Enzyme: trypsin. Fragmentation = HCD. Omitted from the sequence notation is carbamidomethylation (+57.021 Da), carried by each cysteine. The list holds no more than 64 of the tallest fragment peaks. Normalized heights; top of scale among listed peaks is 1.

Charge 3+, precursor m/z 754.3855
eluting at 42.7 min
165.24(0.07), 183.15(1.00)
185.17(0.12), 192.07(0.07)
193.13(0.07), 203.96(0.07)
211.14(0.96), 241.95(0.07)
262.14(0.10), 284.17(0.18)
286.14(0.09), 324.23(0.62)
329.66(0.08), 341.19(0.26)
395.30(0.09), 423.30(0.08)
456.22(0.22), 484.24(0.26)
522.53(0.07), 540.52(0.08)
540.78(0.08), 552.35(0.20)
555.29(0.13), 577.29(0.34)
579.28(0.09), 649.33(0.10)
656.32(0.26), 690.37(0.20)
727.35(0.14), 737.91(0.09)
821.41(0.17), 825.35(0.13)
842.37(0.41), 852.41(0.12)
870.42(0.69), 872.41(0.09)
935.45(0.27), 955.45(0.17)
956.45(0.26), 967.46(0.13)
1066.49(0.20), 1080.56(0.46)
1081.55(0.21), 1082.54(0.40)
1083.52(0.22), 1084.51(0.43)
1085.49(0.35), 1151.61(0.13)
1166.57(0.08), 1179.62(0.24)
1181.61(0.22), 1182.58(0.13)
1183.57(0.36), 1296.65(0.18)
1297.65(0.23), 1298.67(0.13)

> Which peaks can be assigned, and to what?
262.14: y2, 484.24: b8^2+, 540.78: b9^2+, 577.29: y5, 656.32: b5, 690.37: y6, 821.41: y7, 852.41: b7-H2O, 870.42: b7, 935.45: y8, 967.46: b8, 1080.56: b9, 1082.54: y9, 1179.62: b10, 1181.61: y10

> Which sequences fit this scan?
RLPCEVDPLVFNMISDIDK, near certain

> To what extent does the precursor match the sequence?
The mass error is +5.1 ppm, as the calculated m/z is 754.3817.

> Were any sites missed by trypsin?
Yes; the enzyme missed 1, after R1.

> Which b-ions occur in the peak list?
b5, b7, b8, b9 and b10.

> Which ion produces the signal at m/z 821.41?
The peak at m/z 821.41 is assigned to y7, which represents the last 7 residues (MISDIDK), charge 1+.